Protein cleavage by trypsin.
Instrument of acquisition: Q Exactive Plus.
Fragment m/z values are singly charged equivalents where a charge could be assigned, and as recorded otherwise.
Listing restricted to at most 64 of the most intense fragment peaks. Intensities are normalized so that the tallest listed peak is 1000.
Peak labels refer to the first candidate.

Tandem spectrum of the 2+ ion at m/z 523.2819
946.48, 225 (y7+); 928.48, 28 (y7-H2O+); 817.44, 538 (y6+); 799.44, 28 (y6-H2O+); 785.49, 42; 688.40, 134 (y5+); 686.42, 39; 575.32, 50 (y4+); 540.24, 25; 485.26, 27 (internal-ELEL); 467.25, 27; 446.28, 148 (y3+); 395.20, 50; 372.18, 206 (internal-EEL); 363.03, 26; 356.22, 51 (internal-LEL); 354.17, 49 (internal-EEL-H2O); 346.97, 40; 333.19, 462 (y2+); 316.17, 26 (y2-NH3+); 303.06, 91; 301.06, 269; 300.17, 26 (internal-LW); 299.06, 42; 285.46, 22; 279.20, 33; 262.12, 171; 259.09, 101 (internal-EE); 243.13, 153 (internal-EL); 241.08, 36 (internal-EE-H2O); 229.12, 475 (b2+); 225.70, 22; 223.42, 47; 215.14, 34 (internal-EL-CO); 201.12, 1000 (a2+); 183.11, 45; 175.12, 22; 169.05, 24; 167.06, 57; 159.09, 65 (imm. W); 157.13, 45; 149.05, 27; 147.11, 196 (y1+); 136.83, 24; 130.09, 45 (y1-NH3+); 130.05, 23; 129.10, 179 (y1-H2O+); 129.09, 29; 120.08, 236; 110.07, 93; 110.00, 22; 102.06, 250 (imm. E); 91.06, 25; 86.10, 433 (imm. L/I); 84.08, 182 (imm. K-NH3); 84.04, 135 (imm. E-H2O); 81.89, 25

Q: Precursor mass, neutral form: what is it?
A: Evaluating 2 × (m/z − 1.00728) gives 1044.549 Da.

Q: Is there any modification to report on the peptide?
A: The answer is no.

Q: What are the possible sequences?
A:
  VEELELWK (99%)

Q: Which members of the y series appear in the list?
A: y1, y2, y3, y4, y5, y6 and y7.

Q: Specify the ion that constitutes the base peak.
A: What appears at m/z 201.12 is a2+, namely the first 2 residues (VE), charge 1+, minus CO.